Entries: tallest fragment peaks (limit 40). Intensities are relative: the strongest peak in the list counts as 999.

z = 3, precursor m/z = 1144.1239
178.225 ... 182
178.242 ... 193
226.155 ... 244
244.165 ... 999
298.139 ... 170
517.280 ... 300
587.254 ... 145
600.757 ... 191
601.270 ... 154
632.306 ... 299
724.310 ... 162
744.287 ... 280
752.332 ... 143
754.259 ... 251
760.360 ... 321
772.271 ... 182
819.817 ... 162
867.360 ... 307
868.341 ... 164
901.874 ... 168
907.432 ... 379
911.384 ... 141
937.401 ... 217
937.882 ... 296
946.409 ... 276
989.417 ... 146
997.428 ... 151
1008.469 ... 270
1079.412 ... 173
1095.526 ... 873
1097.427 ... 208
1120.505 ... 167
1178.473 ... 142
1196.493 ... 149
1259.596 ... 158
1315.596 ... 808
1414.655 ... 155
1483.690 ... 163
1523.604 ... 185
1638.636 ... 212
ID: ESESSDHPPMVS[Phospho]EEDIS[Phospho]VGYSTFQDC[Carbamidomethyl]LPK
Match probability: 95%
Monoisotopic mass: 3429.3343 Da | Precursor mass error: +4.5 ppm | From protein: Ankyrin-2 (Ank2, Q8C8R3) | Location: 3653-3681 | Species: Mus musculus | Stretches of unproven order: E1-H7, P8-M10, S12-S17, G19-Y20, C26-L27, P28-K29
Assigned peaks:
- y2+, 244.165
- y9+, 1095.526
- y11+, 1315.596
- y7+, 907.432
- y6+, 760.360
- y4+, 517.280
- y5+, 632.306
- y8+, 1008.469
- b7-H2O+, 754.259
- y2-H2O+, 226.155
- b15-H3PO4+, 1638.636
- b10+, 1097.427
- b14-H3PO4+, 1523.604
- b7+, 772.271
- b10-H2O+, 1079.412
- y13-H3PO4+, 1483.690
- b15-H3PO4++, 819.817
- y12+, 1414.655
- b11+, 1196.493
- b11-H2O+, 1178.473

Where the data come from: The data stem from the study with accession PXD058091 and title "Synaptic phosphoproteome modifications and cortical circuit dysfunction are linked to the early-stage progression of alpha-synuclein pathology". Biological source: Mus musculus. Conditions of this sample: strain: C57; material: sensorimotor cortex homogenate; treatment: alpha-synuclein preformed fibrils; time: 3 months post-injection; extract: phosphopeptide enrichment (PolyMAC). Cleavage enzyme: trypsin. Acquisition: HCD on Orbitrap Fusion Lumos.